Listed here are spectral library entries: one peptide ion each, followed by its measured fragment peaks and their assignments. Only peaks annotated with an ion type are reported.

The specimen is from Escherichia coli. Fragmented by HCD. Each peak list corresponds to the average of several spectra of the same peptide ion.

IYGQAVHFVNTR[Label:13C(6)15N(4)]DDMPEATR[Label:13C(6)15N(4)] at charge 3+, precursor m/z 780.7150
136.075, int 100 Y immonium
110.071, int 68 H immonium
714.346, int 52 y(6)
854.900, int 41 y(14)++
185.127, int 36 y(1)
249.159, int 36 a(2)
786.370, int 30 y(13)++
101.071, int 22 Q immonium
1032.492, int 21 y(18)++
186.087, int 21 int. GQ
357.211, int 20 y(3)
143.117, int 20 int. AV-CO
257.124, int 19 int. GQA
120.081, int 18 F immonium
583.307, int 16 y(5)
904.434, int 16 y(15)++
939.952, int 16 y(16)++
829.373, int 15 y(7)
349.149, int 15 int. YGQ
171.112, int 14 int. AV
277.154, int 14 b(2)
285.134, int 12 int. HF
712.837, int 12 y(12)++
257.139, int 11 int. HF-CO
237.133, int 10 int. VH
420.186, int 10 int. YGQA
845.891, int 7 y(14)-H2O++
1114.023, int 7 y(19)++
308.171, int 6 int. AVH
102.055, int 6 E immonium
944.398, int 6 y(8)
1023.982, int 6 y(18)-NH3++
ID confidence: almost certain, 99%

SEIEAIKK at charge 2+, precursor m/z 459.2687
86.097, int 100 L/I immonium
129.102, int 95 y(1)-H2O
189.087, int 78 a(2)
217.082, int 58 b(2)
84.081, int 44 K-NH3 immonium
275.207, int 26 y(2)
147.113, int 24 y(1)
130.086, int 17 y(1)-NH3
588.370, int 15 y(5)
701.454, int 14 y(6)
157.133, int 13 int. AI-CO
102.055, int 10 E immonium
201.087, int 10 int. EA
242.186, int 9 int. IK
257.197, int 8 y(2)-H2O
388.292, int 6 y(3)
84.045, int 5 E-H2O immonium
406.747, int 5 y(7)-H2O++
351.231, int 4 y(6)++
570.359, int 4 y(5)-H2O
101.107, int 3 K immonium
330.165, int 3 b(3)
199.071, int 2 b(2)-H2O
258.181, int 2 y(2)-NH3
427.254, int 2 int. IEAI
185.128, int 2 int. AI
ID confidence: almost certain, 99%